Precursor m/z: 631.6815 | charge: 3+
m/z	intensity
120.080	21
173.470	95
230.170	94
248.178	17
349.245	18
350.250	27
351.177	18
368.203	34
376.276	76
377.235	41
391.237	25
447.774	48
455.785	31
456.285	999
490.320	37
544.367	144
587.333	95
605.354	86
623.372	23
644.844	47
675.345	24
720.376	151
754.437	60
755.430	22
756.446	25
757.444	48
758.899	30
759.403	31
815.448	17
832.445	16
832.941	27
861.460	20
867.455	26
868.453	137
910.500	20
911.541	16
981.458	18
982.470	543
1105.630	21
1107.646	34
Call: [TMT6plex]-FIN[Deamidated]DFDPNRPAK[TMT6plex]
Reliability: near certain, 99%
Runners-up: none
Modifications: a TMT 6/10/11-plex tag on the N-terminus, deamidation on N3 and a TMT 6/10/11-plex tag on K12 | Molecular formula: C81[13C]8H135N19[15N]2O24 | Monoisotopic mass: 1892.0198 Da | Error: +1.5 ppm | Matched intensity: 78% | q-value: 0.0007 | Organism: Chlamydomonas reinhardtii | Stretches of unproven order: P7-R9, P10-A11
Fragment ions:
376.28  y1
544.37  y3
456.29  y6 2+
587.33  y8 2+
644.84  y9 2+
758.90  y11 2+
377.24  b1
490.32  b2
605.35  b3
720.38  b4
867.46  b5
982.47  b6
675.35  b9 2+
447.77  y6-NH3 2+
349.25  a1
368.20  int(PNR)
120.08  Imm-F
230.17  whole tag
759.40  y11 2+ M+1

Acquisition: Species sampled: Chlamydomonas reinhardtii. The sample: material: extracellular vesicles from culture medium. Cleavage enzyme: trypsin. Instrument and fragmentation method: Orbitrap Fusion, HCD.